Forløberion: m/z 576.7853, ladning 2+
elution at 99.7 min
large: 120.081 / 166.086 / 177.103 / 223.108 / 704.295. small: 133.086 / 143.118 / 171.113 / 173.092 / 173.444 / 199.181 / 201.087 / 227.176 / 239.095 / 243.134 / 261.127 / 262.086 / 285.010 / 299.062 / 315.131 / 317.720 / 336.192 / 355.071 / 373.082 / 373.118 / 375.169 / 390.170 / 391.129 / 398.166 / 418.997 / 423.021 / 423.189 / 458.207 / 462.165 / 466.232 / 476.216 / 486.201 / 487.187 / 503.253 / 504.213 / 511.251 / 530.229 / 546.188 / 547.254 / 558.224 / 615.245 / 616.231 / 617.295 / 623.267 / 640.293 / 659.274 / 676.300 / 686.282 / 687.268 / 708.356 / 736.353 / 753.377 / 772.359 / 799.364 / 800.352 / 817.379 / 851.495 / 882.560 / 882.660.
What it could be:
  AENM[Oxidation]LEILGF | confident, 99%
Calculated mass: 1151.5533 Da
Intensity explained: 72%
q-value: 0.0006
Protein's organism: Homo sapiens
Order not fixed by the main ion series: A1-E2, L5-E6
Assignments: 120.081 immonium F | 143.118 int. LG-CO | 166.086 y1 | 171.113 int. LG | 173.092 a2 | 199.181 int. IL-CO | 201.087 b2 | 223.108 y2 | 227.176 int. IL | 243.134 int. LE | 261.127 int. M[Oxidation]L | 262.086 int. NM[Oxidation] | 315.131 b3 | 336.192 y3 | 373.118 int. ENM[Oxidation]-H2O | 375.169 int. NM[Oxidation]L | 390.170 int. M[Oxidation]LE | 391.129 int. ENM[Oxidation] | 398.166 b4-CH4SO | 462.165 b4 | 503.253 int. M[Oxidation]LEI | 504.213 int. ENM[Oxidation]L | 511.251 b5-CH4SO | 558.224 b5-NH3 | 640.293 b6-CH4SO | 676.300 a6 | 686.282 b6-H2O | 687.268 b6-NH3 | 704.295 b6 | 753.377 b7-CH4SO | 799.364 b7-H2O | 800.352 b7-NH3 | 817.379 b7

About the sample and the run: The sample was prepared from Homo sapiens. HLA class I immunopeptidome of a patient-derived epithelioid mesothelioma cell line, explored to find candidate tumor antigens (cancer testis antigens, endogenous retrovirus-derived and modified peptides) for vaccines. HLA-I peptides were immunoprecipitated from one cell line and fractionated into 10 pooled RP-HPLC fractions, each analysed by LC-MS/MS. Peptides analyzed as is, no protease digest. Spectrometer: Orbitrap Fusion.